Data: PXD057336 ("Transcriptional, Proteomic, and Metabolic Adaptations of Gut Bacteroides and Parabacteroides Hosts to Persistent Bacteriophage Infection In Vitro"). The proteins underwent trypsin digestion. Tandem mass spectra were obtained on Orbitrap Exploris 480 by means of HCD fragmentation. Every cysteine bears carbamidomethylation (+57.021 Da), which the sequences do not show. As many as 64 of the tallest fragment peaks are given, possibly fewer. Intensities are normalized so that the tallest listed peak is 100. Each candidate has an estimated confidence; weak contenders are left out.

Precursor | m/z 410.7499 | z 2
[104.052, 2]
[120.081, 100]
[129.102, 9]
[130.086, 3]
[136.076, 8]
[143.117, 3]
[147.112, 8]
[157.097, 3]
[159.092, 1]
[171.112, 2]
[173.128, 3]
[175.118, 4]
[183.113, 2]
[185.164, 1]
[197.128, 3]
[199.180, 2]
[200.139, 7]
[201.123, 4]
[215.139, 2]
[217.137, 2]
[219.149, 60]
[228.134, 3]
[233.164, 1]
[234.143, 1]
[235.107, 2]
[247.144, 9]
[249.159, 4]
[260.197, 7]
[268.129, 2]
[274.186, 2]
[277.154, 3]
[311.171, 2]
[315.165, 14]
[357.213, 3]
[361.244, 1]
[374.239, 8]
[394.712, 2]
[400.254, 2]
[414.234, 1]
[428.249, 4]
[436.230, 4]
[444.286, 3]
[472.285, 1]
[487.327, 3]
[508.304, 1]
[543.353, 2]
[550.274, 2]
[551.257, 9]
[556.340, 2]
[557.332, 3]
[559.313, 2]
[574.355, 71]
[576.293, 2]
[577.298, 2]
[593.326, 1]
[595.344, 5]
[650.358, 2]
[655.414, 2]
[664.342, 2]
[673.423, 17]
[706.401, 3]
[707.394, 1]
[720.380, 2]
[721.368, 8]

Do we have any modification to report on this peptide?
No, there is none to report.

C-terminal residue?
That is lysine (K).

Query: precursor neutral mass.
Using (m/z − 1.00728) × 2, the mass is 819.485 Da.

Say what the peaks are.
  120.081 immonium F
  129.102 y1-H2O
  130.086 y1-NH3
  147.112 y1
  173.128 internal SL-CO
  183.113 internal SL-H2O
  200.139 internal LN-CO
  201.123 internal SL
  219.149 a2
  228.134 internal LN
  247.144 b2
  260.197 y2
  315.165 internal SLN
  357.213 y3-NH3
  374.239 y3
  414.234 internal VSLN
  428.249 internal SLNL
  487.327 y4
  556.340 y5-H2O
  557.332 y5-NH3
  574.355 y5
  655.414 y6-H2O
  673.423 y6

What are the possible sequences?
FVSLNLK, probability 99%

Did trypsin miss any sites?
Missed cleavages: none.

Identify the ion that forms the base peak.
The peak at m/z 120.081 is the ion immonium F, which here means the immonium ion of phenylalanine.

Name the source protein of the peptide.
Leucine--tRNA ligase (leuS, Q8A329, Bacteroides thetaiotaomicron), residues 660 to 666; it is shared, with other genes numbering 3.

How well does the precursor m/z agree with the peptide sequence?
The deviation from the calculated m/z of 410.7500 is -0.2 ppm.